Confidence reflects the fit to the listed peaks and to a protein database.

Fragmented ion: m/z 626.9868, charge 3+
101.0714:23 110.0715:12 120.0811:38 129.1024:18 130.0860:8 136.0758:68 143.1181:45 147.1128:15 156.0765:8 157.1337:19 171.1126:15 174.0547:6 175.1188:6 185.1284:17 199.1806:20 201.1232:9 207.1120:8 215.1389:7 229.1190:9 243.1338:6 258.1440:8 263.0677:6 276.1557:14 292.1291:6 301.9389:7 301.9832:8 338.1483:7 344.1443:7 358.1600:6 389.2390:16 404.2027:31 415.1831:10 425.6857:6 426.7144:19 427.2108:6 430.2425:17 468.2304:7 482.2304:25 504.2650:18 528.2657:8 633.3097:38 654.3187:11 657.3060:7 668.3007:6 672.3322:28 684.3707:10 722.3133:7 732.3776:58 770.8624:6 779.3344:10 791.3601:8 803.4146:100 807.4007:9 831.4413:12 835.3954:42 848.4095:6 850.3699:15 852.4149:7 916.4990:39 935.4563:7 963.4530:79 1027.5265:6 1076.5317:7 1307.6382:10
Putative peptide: LADRDTYQIAVEDLEK
Probability correct: 0.99
Calculated mass: 1877.9371 Da | Measured neutral mass: 1877.939 Da | Residues the ladder does not order: L1-A2, D3-T6
Identified fragments: 101.0714: Imm-Q, 129.1024: y1-18, 130.0860: y1-17, 136.0758: Imm-Y, 143.1181: int. AV-28, 147.1128: y1, 157.1337: a2, 171.1126: int. AV, 185.1284: b2, 201.1232: int. VE-28, 215.1389: int. LE-28, 229.1190: int. VE, 243.1338: int. LE, 258.1440: y2-18, 276.1557: y2, 292.1291: int. YQ, 344.1443: int. VED, 358.1600: int. EDL, 389.2390: y3, 415.1831: int. AVED, 482.2304: b8(2+), 504.2650: y4, 633.3097: y5, 654.3187: b6-18, 672.3322: b6, 732.3776: y6, 803.4146: y7, 807.4007: a7, 835.3954: b7, 916.4990: y8, 935.4563: a8, 963.4530: b8, 1027.5265: y9-17, 1076.5317: b9

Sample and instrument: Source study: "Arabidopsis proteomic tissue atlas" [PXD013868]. Source organism: Arabidopsis thaliana. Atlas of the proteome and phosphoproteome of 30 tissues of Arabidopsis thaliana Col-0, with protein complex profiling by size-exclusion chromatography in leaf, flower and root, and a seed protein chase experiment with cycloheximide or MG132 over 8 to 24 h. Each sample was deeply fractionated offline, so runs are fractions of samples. Recorded for this sample: strain: Columbia-0; genotype: wild type. Digest: trypsin. Instrument = Q Exactive HF; fragmentation = HCD.